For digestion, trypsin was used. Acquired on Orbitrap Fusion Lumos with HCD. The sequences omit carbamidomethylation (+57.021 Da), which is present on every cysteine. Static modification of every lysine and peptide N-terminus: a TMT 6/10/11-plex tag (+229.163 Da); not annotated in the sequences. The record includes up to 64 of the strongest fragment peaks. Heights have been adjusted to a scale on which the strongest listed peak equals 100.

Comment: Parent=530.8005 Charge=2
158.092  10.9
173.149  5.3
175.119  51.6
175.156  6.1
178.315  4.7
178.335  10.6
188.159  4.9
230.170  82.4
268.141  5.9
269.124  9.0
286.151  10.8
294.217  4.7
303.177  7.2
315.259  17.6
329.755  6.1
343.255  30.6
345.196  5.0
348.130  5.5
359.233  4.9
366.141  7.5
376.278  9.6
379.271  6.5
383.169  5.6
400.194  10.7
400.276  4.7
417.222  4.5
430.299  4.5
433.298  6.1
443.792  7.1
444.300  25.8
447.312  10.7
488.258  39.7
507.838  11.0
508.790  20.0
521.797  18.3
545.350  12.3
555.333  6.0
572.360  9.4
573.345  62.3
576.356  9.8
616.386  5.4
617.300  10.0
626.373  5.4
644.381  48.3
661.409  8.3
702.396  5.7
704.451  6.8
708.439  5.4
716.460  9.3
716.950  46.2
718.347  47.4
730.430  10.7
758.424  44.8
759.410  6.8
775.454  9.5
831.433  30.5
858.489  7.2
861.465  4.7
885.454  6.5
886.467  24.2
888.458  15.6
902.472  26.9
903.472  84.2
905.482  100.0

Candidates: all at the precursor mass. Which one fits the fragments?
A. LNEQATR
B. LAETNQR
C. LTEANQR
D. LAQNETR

C: LTEANQR. Matched b and y ions stand at 4 for A, 8 for B, 11 for C and 4 for D.

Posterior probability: 0.99
Identified fragments:
158.09 y1-17
175.12 y1
230.17 cleaved tag
286.15 y2-17
303.18 y2
315.26 a1
343.26 b1
400.19 y3-17
417.22 y3
444.30 b2
488.26 y4
521.80 prec-18^2
545.35 a3
555.33 b3-18
573.35 b3
616.39 a4
617.30 y5
626.37 b4-18
644.38 b4
718.35 y6
730.43 a5
758.42 b5